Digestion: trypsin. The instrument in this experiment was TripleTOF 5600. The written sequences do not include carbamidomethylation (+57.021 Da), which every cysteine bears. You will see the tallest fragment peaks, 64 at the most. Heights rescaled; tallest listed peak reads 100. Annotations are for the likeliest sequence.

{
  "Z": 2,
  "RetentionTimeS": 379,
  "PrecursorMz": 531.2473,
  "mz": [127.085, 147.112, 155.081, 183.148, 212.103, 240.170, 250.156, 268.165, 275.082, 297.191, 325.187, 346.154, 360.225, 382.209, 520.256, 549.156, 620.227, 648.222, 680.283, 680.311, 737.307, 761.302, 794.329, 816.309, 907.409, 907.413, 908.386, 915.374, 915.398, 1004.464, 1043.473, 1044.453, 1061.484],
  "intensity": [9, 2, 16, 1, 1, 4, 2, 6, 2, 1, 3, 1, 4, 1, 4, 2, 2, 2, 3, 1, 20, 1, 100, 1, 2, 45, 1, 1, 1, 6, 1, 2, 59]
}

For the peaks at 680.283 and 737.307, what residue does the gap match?
The difference is 57.024, which corresponds to glycine (G), residue mass 57.021.

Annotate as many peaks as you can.
127.085,a2
147.112,y1
155.081,b2
240.170,a3
250.156,b3-18
268.165,b3
275.082,internal GGC
297.191,a4
325.187,b4
360.225,y4
382.209,b5
520.256,y5
680.283,y6
737.307,y7
794.329,y8
816.309,b9
907.413,y9
915.374,b10
1004.464,y10
1061.484,precursor

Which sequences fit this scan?
GPLGGCCGGVK (prob. 99%)

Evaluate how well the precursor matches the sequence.
From the calculated m/z, 531.2470, an error of +0.6 ppm follows.

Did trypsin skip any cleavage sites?
None present.

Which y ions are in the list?
y1, y4, y5, y6, y7, y8, y9 and y10.

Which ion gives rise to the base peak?
Assignment for m/z 794.329: y8, i.e. the last 8 residues (GGCCGGVK), charge 1+.